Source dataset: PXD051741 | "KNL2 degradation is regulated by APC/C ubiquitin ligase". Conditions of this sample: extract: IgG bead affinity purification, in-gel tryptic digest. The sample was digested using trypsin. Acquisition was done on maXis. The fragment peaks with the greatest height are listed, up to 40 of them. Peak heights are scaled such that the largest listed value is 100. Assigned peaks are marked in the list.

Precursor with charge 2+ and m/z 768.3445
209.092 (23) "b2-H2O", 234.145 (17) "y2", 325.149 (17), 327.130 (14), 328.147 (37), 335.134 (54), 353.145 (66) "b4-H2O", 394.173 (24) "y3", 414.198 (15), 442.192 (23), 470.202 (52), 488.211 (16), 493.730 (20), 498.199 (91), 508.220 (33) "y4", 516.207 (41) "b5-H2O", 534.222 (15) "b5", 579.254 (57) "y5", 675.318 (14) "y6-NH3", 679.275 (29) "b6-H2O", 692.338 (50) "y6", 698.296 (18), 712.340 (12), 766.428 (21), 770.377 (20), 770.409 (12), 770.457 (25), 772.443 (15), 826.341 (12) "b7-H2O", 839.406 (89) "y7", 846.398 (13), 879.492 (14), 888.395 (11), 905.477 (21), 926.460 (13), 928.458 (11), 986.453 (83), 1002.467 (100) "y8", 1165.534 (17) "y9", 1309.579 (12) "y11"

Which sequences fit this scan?
1. EPGSYYFLANC[Carbamidomethyl]SK (secure)